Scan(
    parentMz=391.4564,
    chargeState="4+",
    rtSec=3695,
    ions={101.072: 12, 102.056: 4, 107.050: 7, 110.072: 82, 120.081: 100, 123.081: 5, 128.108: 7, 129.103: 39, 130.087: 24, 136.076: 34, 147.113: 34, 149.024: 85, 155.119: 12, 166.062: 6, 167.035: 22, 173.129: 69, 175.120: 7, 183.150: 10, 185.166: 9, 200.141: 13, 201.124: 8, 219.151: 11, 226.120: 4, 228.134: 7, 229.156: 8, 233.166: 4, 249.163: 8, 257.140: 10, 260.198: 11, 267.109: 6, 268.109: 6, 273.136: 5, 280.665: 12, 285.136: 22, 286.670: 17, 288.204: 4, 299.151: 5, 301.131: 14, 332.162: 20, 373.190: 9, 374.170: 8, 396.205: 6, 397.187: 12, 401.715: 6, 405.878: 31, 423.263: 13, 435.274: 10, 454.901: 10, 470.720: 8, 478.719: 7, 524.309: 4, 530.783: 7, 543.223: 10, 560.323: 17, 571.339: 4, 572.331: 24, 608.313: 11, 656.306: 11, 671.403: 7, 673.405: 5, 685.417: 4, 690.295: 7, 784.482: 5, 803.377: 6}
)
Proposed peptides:
1. TVFHEEFIHYLK, very strong, 99%
Modified residues: none | Backbone bonds with an ion: 7 of 11 | Protein match: Condensin complex subunit 3 (NCAPG, Q9BPX3) | Protein positions: 42-53 | Species: Homo sapiens | Observed mass: 1561.796 Da
Fragment annotation: 120.081 imm F | 110.072 imm H | 173.129 a2 | 129.103 y1-H2O | 147.113 y1 | 136.076 imm Y | 405.878 y9^3+ | 130.087 y1-NH3 | 285.136 int. FH | 560.323 y4 | 301.131 int. HY | 423.263 y3 | 280.665 y4^2+ | 608.313 y9^2+ | 260.198 y2 | 543.223 int. FHEE | 257.140 int. FH-CO | 454.901 y10^3+ | 201.124 b2 | 530.783 y8-H2O^2+ | 267.109 int. HE | 673.405 y5 | 273.136 int. HY-CO | 102.056 imm E
Likely co-fragmented peptide: FNQLVHFLR (3+), giving 175.120 y1 | 288.204 y2 | 435.274 y3 | 572.331 y4 | 671.403 y5 | 784.482 y6

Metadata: The sample was taken from Homo sapiens. Conditions of this sample: strain: U-2 OS; material: cells. Digestion of the proteins employed trypsin. Spectra from Q Exactive HF, fragmentation method HCD.